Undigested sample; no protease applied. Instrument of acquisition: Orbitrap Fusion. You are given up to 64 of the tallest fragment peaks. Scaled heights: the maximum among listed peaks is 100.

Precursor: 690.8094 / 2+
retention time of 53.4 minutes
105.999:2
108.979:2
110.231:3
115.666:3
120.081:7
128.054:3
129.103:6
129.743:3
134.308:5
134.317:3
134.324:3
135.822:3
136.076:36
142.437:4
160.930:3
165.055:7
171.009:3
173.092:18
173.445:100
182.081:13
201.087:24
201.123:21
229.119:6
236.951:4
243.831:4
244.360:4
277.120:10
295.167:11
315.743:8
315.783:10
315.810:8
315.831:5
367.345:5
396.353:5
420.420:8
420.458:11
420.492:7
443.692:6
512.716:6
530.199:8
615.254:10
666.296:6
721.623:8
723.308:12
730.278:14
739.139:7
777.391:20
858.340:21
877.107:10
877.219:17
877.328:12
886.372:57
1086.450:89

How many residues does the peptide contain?
It has 12 residues.

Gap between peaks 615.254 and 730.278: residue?
Observed difference: 115.024. Matching residue: aspartate (D). Residue mass: 115.027.

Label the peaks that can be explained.
y1 +Y (182.081), y2 +L (295.167), b2 +AE (201.087), b6 (615.254), b7 +D (730.278), b8 +Q (858.340), b10 +ID (1086.450), a2 (173.092), Y immonium (136.076)

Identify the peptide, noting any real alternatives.
AEYGGHDQIDLY (almost certain, 99%)

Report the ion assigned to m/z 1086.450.
m/z 1086.450 = b10; the first 10 residues (AEYGGHDQID), charge 1+.